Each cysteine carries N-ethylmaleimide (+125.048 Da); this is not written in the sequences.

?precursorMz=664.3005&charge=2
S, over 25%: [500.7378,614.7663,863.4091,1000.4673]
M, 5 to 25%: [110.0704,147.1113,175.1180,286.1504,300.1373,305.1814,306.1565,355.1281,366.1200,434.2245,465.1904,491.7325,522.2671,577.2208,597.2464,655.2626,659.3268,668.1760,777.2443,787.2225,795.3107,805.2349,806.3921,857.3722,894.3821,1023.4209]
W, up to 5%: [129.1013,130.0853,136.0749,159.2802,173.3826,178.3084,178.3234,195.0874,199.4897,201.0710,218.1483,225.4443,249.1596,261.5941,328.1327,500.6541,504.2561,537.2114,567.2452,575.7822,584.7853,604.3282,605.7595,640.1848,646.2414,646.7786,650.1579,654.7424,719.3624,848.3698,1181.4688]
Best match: VCHGSDAVESAK
Estimated probability: 99%
Chemical formula: C54H86N16O21S; Share of listed intensity explained: 64%; Specificity: one end was not made by the enzyme; Order not shown by the fragments: none
Annotation:
110.0704: Imm-H
129.1013: y1-H2O
130.0853: y1-NH3
147.1113: y1
195.0874: int HG
218.1483: y2
300.1373: a2
305.1814: y3
328.1327: b2
366.1200: int CH
434.2245: y4
465.1904: b3
491.7325: y10-H2O 2+
500.7378: y10 2+
604.3282: y6
605.7595: y11-H2O 2+
614.7663: y11 2+
719.3624: y7
795.3107: b7
806.3921: y8
863.4091: y9
894.3821: b8
1000.4673: y10
1023.4209: b9

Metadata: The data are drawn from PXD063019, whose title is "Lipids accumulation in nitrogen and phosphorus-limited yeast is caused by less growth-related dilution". Organisms in this study: Yarrowia lipolytica and Rhodotorula toruloides. Recorded for this sample: strain: IFO0880; material: cells; method: label-free data-dependent acquisition, Orbitrap Fusion Lumos. The protein sample was treated with trypsin for digestion. Acquired with HCD fragmentation.